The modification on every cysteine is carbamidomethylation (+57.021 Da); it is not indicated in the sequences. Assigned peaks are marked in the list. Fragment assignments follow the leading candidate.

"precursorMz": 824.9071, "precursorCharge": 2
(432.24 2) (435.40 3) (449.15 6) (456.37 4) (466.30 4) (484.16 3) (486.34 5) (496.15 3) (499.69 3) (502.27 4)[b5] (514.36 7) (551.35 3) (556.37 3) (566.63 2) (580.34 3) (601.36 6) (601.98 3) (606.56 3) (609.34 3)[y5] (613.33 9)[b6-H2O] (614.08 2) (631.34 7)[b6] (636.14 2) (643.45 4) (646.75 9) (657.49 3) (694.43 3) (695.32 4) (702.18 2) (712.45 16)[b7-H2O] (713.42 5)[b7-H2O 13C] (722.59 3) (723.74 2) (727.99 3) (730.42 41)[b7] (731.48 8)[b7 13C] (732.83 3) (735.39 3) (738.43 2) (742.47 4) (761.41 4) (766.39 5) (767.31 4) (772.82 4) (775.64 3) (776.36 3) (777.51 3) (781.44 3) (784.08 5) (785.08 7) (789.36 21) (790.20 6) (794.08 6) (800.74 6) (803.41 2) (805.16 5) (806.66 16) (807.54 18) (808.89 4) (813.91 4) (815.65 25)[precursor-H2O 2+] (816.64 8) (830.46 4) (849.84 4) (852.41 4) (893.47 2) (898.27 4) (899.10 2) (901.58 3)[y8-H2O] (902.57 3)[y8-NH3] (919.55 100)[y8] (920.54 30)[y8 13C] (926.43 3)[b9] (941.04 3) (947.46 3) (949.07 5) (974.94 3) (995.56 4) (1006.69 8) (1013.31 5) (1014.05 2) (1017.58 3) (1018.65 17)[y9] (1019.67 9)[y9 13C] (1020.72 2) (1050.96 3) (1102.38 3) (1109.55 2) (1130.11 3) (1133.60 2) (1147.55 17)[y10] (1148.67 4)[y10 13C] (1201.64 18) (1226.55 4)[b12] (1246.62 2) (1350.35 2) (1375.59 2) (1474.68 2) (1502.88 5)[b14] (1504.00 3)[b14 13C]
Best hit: GTDEVEVPVNGEYIK [0.99]
Chemical formula: C72H113N17O27
Monoisotopic mass: 1647.7992 Da
Share of listed intensity explained: 48%
Bond coverage: 7 of 14
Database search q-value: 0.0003
Order not shown by the fragments: G1-V5, P8-V9, G11-E12, Y13-I14

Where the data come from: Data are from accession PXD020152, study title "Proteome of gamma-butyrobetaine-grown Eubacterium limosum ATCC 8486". Organism(s): Eubacterium limosum. The peptides come from proteins digested with trypsin. Instrument of acquisition: Orbitrap Fusion. Fragment masses are of low resolution, good to about 0.5 m/z.